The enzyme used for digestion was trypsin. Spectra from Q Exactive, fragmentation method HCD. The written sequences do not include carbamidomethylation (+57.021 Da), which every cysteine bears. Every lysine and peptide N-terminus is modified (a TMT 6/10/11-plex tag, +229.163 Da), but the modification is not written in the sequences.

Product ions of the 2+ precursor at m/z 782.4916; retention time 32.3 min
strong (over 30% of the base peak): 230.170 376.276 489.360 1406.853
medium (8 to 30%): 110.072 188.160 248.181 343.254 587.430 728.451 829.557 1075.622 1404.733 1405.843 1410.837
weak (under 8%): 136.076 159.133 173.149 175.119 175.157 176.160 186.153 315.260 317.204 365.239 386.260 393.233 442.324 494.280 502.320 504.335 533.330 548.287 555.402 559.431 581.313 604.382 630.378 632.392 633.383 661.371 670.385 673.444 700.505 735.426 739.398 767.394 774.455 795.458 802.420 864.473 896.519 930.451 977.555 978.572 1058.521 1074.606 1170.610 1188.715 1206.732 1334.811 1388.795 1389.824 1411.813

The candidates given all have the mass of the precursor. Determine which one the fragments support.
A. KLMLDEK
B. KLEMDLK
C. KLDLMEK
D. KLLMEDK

(B)
The counts of b and y ions that match are 6 for A, 11 for B, 6 for C and 6 for D.

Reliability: almost certain
Ion assignments: cleaved tag at 230.170, y(1) at 376.276, y(2) at 489.360, a(1) at 559.431, b(1) at 587.430, y(3) at 604.382, b(2) at 700.505, y(4) at 735.426, b(3) at 829.557, y(5) at 864.473, y(6) at 977.555, b(5) at 1075.622, b(6) at 1188.715